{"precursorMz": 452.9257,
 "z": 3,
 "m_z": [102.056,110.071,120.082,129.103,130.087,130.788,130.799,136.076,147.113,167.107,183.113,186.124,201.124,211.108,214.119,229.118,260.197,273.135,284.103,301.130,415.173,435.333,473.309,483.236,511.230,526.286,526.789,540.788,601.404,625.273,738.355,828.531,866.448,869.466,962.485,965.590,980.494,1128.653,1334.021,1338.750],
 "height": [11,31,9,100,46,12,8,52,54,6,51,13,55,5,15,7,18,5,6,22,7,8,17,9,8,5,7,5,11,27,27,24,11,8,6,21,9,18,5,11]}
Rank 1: EVYHNLKNVIK
Probability correct: 0.99
Calculated monoisotopic mass: 1355.7561 Da
Error: -0.6 ppm
Explained intensity: 80%
Backbone bonds with an ion: 7 of 10
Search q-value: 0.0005
Taxon: Homo sapiens
Precursor neutral mass: 1355.755 Da
Peak assignments:
a1+ 102.056
immonium H 110.071
y1-H2O+ 129.103
y1-NH3+ 130.087
immonium Y 136.076
y1+ 147.113
internal NV-CO 186.124
a2+ 201.124
b2-H2O+ 211.108
internal NV 214.119
b2+ 229.118
y2+ 260.197
internal YH-CO 273.135
internal YH 301.130
internal YHN 415.173
y4+ 473.309
b4-H2O+ 511.230
y5+ 601.404
b5-H2O+ 625.273
b6-H2O+ 738.355
y7+ 828.531
b7-H2O+ 866.448
y8+ 965.590
b8-H2O+ 980.494
y9+ 1128.653

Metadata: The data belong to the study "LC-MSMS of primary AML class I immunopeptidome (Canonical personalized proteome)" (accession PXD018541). Material from Homo sapiens was analysed. There was no protease digestion in this experiment. MS used: Q Exactive HF.